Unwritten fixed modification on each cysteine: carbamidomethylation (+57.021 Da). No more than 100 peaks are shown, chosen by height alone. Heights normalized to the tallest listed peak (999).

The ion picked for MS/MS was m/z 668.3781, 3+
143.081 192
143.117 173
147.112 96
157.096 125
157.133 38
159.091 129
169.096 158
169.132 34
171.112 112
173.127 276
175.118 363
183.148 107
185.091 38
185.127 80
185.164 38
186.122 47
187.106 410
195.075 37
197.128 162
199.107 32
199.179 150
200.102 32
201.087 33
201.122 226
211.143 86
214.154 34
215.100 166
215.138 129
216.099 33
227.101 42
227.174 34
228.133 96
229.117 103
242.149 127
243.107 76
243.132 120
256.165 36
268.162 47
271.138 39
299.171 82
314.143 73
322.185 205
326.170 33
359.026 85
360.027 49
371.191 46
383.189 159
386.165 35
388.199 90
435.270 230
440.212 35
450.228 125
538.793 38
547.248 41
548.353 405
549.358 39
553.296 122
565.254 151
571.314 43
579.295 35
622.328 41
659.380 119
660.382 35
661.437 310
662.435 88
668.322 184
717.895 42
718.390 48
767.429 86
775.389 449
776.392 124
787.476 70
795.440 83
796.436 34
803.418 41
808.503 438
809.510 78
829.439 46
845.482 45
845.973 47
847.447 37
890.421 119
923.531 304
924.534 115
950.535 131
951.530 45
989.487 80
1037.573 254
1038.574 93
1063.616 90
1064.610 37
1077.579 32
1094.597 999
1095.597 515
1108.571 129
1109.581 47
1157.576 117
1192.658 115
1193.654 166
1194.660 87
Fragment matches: 175.118 y1, 659.380 y6, 787.476 y7, 950.535 y8, 1063.616 y9, 1192.658 y10, 717.895 y12^2, 767.429 y13^2, 845.482 y15^2, 215.100 b2, 371.191 b4, 186.122 y3-H2O^2, 187.106 a2, 660.382 y6 isotope, 951.530 y8 isotope, 1064.610 y9 isotope, 1193.654 y10 isotope, 1194.660 y10 2nd isotope
Peptide matches: {"DVVGVVELELYKGNVTIR": "very high"}
Theoretical neutral mass: 2002.1099 Da
Matched intensity: 17%
Cleavages seen: 11 of 17
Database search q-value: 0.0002
From protein: Argininosuccinate synthase (PTTT1_LOCUS7083, A0A8J9SPG7)
Order not shown by the fragments: D1-V2, E7-L8, G13-I17
Apparently also in the isolation window: SIAELGIYPAVDPLDSTSR (3+), giving 201.122 b2, 450.228 y4, 565.254 y5, 775.389 y7, 847.447 b8, 890.421 y8, 989.487 y9, 1157.576 y11

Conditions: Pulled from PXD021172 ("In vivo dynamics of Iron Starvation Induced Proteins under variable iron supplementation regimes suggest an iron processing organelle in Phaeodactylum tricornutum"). Origin (species): Phaeodactylum tricornutum. Conditions of this sample: material: cells. Peptides were generated by digestion with trypsin. The instrument used was Q Exactive Plus.